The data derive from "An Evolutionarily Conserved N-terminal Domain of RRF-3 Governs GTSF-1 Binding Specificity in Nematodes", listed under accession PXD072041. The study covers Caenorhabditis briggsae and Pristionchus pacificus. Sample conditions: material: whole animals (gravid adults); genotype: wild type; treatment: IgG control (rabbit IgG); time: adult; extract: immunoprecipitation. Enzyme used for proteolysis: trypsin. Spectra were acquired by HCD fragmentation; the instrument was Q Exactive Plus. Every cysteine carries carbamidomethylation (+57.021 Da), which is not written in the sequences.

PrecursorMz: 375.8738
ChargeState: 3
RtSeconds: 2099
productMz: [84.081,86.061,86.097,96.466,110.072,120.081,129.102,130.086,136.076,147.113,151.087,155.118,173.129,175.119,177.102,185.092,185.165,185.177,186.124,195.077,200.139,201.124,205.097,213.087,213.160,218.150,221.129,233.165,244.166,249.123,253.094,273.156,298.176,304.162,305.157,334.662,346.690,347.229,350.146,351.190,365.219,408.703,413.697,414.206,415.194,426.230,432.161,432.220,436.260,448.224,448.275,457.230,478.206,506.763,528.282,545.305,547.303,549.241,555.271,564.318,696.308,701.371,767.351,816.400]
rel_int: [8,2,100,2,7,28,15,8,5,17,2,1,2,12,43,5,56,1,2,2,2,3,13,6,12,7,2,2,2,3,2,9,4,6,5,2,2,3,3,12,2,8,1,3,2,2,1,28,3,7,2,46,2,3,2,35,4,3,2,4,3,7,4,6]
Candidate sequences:
  IVPDHQAFAK: secure, 99%
Modifications: none; Chemical formula: C52H80N14O14; Share of listed intensity explained: 65%; Cleavages seen: 9 of 9; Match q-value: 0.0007; Observed mass: 1124.600 Da
Assignments: imm. L/I 86.097, a2 185.165, y8++ 457.230, imm. F 120.081, y1 147.113, y1-H2O 129.102, b2 213.160, y6++ 351.190, imm. K-NH3 84.081, y1-NH3 130.086, y7++ 408.703, imm. H 110.072, y8-H2O++ 448.224, y2 218.150, y6 701.371, y7 816.400, int. PD 213.087, y8+++ 305.157, int. PD-CO 185.092, y5 564.318, int. PDHQA 549.241, y4 436.260, int. PDHQAF 696.308, y2-NH3 201.124, int. PDH 350.146, y9++ 506.763, y3 365.219, y2-H2O 200.139, int. PDHQ 478.206, int. DH 253.094